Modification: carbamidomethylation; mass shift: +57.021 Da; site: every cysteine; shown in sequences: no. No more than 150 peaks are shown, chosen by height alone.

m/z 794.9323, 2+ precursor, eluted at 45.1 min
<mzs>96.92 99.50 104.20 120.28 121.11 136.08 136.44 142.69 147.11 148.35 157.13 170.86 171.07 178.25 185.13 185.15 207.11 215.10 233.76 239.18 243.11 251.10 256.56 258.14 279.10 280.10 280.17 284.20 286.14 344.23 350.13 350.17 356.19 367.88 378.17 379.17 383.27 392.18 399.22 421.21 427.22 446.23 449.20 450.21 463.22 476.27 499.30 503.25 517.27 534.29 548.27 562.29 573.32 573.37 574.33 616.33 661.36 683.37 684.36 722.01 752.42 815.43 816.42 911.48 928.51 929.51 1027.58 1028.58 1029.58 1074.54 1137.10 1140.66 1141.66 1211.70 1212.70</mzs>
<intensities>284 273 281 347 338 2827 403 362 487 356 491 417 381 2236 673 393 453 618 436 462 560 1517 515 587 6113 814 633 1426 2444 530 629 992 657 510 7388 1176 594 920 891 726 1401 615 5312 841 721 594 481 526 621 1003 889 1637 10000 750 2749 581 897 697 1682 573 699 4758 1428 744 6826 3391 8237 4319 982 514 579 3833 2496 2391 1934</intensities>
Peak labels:
m/z 147.11: y1 +K
m/z 476.27: y4 +SLE
m/z 573.32: y5 +P
m/z 815.43: y7 +NQ
m/z 928.51: y8 +L
m/z 1027.58: y9 +V
m/z 1140.66: y10 +I
m/z 1211.70: y11 +A
m/z 279.10: b2 +YD
m/z 378.17: b3 +V
m/z 449.20: b4 +A
m/z 562.29: b5 +I
m/z 661.36: b6 +V
m/z 258.14: y2-H2O
m/z 683.37: y6-H2O
m/z 684.36: y6-NH3
m/z 911.48: y8-NH3
m/z 251.10: a2
m/z 350.17: a3
m/z 421.21: a4
m/z 534.29: a5
m/z 157.13: AI-CO internal
m/z 185.13: AI internal
m/z 215.10: DV internal
m/z 243.11: NQ internal
m/z 284.20: VAI internal
m/z 286.14: DVA internal
m/z 356.19: LNQ internal
m/z 383.27: VAIV internal
m/z 399.22: DVAI internal
m/z 427.22: PSLE internal
m/z 136.08: immonium Y
m/z 280.10: b2 M+1
m/z 379.17: b3 M+1
m/z 450.21: b4 M+1
m/z 574.33: y5 M+1
m/z 816.42: y7 M+1
m/z 929.51: y8 M+1
m/z 1028.58: y9 M+1
m/z 1029.58: y9 M+2
m/z 1141.66: y10 M+1
m/z 1212.70: y11 M+1
Top candidate: YDVAIVLNQPSLEK 99%
Modified residues: none; Elemental formula: C72H117N17O23; Monoisotopic mass: 1587.8508 Da; Matched intensity: 84%; Bonds covered: 9 of 13; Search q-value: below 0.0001; Neutral mass: 1587.850 Da; Residues whose order the peaks leave open: Y1-D2, N8-Q9, S11-E13

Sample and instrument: The analysed material came from Prevotella intermedia ATCC 25611 = DSM 20706. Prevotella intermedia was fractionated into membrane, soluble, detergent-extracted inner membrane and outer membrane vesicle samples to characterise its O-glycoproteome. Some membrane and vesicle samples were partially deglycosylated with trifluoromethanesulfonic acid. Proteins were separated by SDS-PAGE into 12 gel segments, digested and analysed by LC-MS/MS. The sample: strain: ATCC 25611. Peptides were generated by digestion with trypsin. The measurements were made on Orbitrap Fusion Lumos.